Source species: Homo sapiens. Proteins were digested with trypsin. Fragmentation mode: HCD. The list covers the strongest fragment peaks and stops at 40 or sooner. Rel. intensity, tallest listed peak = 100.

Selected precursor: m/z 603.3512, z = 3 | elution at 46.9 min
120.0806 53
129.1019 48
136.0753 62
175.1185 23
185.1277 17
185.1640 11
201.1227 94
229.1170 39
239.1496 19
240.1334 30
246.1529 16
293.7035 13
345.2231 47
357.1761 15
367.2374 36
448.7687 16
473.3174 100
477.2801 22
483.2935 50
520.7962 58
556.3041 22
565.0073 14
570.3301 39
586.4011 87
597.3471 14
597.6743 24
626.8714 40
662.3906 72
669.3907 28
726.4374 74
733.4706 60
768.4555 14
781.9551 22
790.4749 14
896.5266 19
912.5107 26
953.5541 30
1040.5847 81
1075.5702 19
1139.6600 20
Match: DLQKALVSGYFLKVAR (99%)
Mods: none; Chemical formula: C84H138N22O22; Mass error: -2.1 ppm; Explained intensity: 89%; Bond coverage: 15 of 15; Taxon: Homo sapiens
Peak identities:
ion	m/z
y1	175.1185
y2	246.1529
y3	345.2231
y4	473.3174
y5	586.4011
y5²⁺	293.7035
y6	733.4706
y6²⁺	367.2374
y7	896.5266
y7²⁺	448.7687
y8	953.5541
y8²⁺	477.2801
y9	1040.5847
y9²⁺	520.7962
y10	1139.6600
y10²⁺	570.3301
y11²⁺	626.8714
y12²⁺	662.3906
y13²⁺	726.4374
y14²⁺	790.4749
y15³⁺	565.0073
b2	229.1170
b3	357.1761
b5	556.3041
b6	669.3907
b7	768.4555
b9	912.5107
b10	1075.5702
b14²⁺	781.9551
a2	201.1227
precursor-H2O³⁺	597.3471
precursor-NH3³⁺	597.6743
int(AL)	185.1277
immonium F	120.0806
immonium Y	136.0753